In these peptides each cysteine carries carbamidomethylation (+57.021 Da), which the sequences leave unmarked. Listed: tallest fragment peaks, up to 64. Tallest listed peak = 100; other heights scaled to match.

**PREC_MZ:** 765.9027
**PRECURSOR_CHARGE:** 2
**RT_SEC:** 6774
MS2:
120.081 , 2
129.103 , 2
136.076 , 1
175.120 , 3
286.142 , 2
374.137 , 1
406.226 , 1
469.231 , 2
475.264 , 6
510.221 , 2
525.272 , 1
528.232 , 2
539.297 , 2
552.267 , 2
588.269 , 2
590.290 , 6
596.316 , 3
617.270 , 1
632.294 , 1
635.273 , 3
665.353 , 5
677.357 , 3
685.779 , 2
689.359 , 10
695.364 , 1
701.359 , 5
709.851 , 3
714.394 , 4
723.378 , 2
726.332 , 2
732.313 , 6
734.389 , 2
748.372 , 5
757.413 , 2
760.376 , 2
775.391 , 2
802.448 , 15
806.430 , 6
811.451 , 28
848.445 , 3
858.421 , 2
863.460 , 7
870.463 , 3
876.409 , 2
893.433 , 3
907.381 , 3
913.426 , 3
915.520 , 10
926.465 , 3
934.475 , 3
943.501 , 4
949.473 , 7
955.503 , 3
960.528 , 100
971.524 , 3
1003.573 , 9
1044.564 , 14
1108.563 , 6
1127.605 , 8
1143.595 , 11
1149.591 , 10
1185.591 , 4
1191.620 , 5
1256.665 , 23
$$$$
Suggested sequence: LPEM[Oxidation]ELLVDSVNR
Conf.: fairly high, 90%
PTMs: oxidation on M4; Molecular formula: C65H111N17O23S; Theoretical neutral mass: 1529.7759 Da; Mass error: +9.7 ppm; Bonds covered: 8 of 12; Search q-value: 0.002; Protein: SAG-related sequence SRS44 (BN1205_081610, B9QEX1); Residues: 746-758; Organism: Toxoplasma gondii
Peak labels: 802.448 = y7; 1044.564 = y9; 689.359 = y6; 915.520 = y8; 1127.605 = y10-CH4SO; 475.264 = y4; 590.290 = y5; 1191.620 = y10; 665.353 = b6-CH4SO; 596.316 = y10^2+; 175.120 = y1; 552.267 = b5-CH4SO

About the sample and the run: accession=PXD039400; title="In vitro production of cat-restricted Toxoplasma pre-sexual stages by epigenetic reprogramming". The study's record names Homo sapiens and Toxoplasma gondii RH. Recorded for this sample: strain: RH AP2XII-1 mAID / AP2XI-2 mAID; material: infected human foreskin fibroblast cells; genotype: AP2XII-1 and AP2XI-2 conditional double knockdown (auxin-inducible degron); treatment: indole-3-acetic acid (AP2 depletion); time: 48 h; medium: DMEM with 10% fetal bovine serum. Cleaved with trypsin. Source instrument: Q Exactive HF.